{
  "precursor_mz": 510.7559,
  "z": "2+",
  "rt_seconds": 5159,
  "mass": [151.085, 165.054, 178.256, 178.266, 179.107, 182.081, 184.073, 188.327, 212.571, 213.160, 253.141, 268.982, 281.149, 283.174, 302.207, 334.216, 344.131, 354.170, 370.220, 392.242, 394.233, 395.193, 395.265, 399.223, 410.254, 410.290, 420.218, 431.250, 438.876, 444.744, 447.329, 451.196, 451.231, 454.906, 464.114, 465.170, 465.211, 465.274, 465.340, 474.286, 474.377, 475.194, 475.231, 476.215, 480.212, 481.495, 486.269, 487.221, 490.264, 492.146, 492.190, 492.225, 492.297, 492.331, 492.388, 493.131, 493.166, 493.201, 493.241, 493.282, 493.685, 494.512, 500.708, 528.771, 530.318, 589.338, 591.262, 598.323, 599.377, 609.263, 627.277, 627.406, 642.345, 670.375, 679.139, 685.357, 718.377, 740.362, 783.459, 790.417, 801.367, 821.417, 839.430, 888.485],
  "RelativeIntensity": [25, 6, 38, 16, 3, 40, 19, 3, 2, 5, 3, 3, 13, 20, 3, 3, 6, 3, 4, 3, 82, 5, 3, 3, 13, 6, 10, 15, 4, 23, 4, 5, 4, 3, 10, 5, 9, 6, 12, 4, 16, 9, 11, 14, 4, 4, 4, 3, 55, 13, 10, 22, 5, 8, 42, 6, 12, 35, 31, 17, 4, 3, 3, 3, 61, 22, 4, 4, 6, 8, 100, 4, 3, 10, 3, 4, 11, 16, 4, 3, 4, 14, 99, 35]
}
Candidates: {"STFSGFLVY": "near certain"}
Modified residues: none | Mass error: +0.8 ppm | Share of listed intensity explained: 32% | Cleavages seen: 6 of 8 | Source protein: Complement C1q tumor necrosis factor-related protein 5 (C1QTNF5, Q9BXJ0) | Species: Homo sapiens
Fragment ions: y1 (182.08), y2 (281.15), y3 (394.23), b5 (480.21), y5 (598.32), b6-H2O (609.26), b6 (627.28), y6 (685.36), b7 (740.36), b8-H2O (821.42), b8 (839.43)

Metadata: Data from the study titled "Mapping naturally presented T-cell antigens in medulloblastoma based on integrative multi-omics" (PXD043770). Source organism: Homo sapiens. The sample: material: brain tumor tissue; clinical group: medulloblastoma; extract: HLA class I immunoprecipitation (W6/32). The workflow contained no protease digestion step. Measured on Orbitrap Fusion Lumos (CID).